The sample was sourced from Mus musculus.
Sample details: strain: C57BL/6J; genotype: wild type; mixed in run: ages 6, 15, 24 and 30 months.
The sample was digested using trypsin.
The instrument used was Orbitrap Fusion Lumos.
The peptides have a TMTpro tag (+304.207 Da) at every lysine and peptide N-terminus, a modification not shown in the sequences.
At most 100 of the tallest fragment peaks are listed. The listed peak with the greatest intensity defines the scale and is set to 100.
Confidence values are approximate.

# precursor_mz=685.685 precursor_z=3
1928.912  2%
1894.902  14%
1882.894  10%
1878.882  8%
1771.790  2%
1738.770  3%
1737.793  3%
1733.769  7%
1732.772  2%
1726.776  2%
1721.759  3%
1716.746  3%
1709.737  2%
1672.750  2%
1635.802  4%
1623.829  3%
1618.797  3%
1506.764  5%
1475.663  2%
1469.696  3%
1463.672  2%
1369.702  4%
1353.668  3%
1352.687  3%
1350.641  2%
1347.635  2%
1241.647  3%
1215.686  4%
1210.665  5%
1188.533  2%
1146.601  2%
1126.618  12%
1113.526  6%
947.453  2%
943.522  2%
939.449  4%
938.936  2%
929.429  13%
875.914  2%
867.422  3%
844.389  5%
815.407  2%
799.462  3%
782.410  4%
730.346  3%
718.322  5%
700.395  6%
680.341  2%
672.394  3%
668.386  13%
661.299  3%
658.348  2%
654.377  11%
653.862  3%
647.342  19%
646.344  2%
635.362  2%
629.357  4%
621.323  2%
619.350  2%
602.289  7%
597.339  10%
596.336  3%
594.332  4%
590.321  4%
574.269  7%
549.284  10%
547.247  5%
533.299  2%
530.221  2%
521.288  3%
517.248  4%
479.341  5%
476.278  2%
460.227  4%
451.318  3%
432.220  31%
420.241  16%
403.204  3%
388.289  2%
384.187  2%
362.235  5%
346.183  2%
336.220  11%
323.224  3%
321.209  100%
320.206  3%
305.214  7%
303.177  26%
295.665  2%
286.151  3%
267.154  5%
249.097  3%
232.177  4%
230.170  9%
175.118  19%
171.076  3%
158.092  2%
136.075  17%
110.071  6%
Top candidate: DEHQDFKDEQR 99%
Modifications: only the fixed ones; Elemental formula: C75[13C]14H137N21[15N]4O30; Calculated monoisotopic mass: 2054.0314 Da; Backbone bonds with an ion: 9 of 10; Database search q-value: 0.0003; Protein's organism: Mus musculus; Measured neutral mass: 2054.033 Da; Order not shown by the fragments: F6-K7
Matched peaks:
432.220,y3
303.177,y2
175.118,y1
420.241,b1
929.429,b5
1126.618,y6
549.284,b2
305.214,whole tag
110.071,imm H
1506.764,y9
547.247,y4
1635.802,y10
1369.702,y8
521.288,a2
1241.647,y7
1352.687,y8-NH3
286.151,y2-NH3
1623.829,b8
530.221,y4-NH3
158.092,y1-NH3
658.348,a3
621.323,y7++